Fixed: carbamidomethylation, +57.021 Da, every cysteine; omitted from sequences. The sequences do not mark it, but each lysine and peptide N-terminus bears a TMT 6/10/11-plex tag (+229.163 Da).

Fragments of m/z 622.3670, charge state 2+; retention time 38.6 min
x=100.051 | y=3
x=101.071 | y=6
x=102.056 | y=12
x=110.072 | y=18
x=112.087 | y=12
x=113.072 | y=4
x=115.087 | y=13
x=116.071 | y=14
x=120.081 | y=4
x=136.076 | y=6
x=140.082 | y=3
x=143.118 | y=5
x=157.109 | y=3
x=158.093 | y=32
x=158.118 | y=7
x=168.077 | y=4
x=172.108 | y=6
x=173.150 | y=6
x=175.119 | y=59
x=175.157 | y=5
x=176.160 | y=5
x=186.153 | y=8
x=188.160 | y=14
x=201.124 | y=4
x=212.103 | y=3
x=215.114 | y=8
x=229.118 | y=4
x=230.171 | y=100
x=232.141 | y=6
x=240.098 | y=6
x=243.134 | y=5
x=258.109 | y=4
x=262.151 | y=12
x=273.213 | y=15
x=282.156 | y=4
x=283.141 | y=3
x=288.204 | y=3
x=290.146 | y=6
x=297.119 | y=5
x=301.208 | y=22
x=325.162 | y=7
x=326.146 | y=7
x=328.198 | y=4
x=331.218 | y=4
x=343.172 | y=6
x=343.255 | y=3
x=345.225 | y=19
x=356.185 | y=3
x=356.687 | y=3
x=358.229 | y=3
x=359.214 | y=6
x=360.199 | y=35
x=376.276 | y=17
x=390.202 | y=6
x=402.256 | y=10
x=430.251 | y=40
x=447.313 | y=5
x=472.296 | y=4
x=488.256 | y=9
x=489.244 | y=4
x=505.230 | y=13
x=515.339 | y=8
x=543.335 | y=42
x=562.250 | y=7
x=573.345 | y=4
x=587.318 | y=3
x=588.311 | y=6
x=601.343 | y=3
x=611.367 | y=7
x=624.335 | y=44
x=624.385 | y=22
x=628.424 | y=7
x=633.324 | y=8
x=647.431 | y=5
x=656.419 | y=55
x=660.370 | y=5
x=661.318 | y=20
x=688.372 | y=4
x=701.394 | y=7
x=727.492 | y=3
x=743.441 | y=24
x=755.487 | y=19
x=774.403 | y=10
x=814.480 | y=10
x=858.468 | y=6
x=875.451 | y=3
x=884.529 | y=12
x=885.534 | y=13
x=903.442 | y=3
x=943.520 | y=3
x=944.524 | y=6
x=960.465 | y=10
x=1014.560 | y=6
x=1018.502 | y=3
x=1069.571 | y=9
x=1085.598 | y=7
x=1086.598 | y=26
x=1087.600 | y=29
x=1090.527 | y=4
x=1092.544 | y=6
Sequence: AELLVEQGR
Est. probability: 99%
Backbone bonds with an ion: 8 of 8; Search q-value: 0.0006; Protein: DNA repair protein RAD50 (Rad50, P70388); Organism: Mus musculus; Measured neutral mass: 1242.719 Da; Order taken from the database: none
Marked peaks: whole tag = 230.171; y1 = 175.119; b4 = 656.419; b3 = 543.335; b2 = 430.251; y3 = 360.199; y1-NH3 = 158.093; b1 = 301.208; b5 = 755.487; a1 = 273.213; b6 M+1 = 885.534; b6 = 884.529; immonium R-NH3 = 112.087; immonium E = 102.056; a2 = 402.256; y7 = 814.480; a3 = 515.339; y2-NH3 = 215.114; a4 = 628.424; y6 = 701.394; immonium Q = 101.071; y2 = 232.141; y3-NH3 = 343.172; y5 = 588.311; y4 = 489.244; y1-H2O = 157.109; y8 = 943.520; a5 = 727.492

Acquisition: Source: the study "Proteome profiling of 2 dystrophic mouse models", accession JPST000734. The sample originates from Mus musculus. Sample details: strain: C57BL/6 background; material: tibialis anterior muscle; health: mixed: healthy and Duchenne muscular dystrophy models; time: 16 weeks of age; multiplexed genotypes: wild type, mdx, mdx52 (3 mice each); fraction: IEF fraction 45. Protease used: trypsin. MS2 spectra: HCD, acquired on Q Exactive.